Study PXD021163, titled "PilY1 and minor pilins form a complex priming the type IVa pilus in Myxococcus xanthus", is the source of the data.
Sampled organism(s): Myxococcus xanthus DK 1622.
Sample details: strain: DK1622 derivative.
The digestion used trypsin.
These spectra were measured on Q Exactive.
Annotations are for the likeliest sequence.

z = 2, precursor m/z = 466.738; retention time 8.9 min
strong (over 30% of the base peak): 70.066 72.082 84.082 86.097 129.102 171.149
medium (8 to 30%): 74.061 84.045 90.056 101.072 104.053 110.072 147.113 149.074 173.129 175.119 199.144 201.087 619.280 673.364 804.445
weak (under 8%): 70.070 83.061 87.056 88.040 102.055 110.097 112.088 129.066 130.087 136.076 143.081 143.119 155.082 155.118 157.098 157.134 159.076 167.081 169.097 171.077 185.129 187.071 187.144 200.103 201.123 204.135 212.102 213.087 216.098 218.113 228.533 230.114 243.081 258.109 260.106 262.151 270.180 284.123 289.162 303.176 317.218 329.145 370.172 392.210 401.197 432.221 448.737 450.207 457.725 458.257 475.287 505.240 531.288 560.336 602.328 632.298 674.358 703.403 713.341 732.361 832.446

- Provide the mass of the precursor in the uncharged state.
  931.461 Da, obtained as 2 × (m/z − 1.00728).

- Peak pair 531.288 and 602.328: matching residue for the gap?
  The residue mass of alanine (A) is 71.037, which matches the gap of 71.040.

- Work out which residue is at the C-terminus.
  R = arginine.

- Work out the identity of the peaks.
  175.119 → y1
303.176 → y3
432.221 → y4
531.288 → y5
602.328 → y6
673.364 → y7
260.106 → b2
392.210 → y8-H2O^2
243.081 → b2-NH3
457.725 → precursor-H2O^2
258.109 → int(EAG)
72.082 → imm V
84.045 → imm E-H2O
101.072 → imm Q
102.055 → imm E
104.053 → imm M
112.088 → imm R-NH3

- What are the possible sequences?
  MQAAVEAGR [85%]

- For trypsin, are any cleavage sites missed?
  There are none.

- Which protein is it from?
  Ferrichrome ABC transporter substrate-binding protein (MXAN_0868, Q1DDZ4), residues 271 to 279.

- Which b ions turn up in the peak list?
  b2.

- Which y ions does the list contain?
  y1, y3, y4, y5, y6 and y7.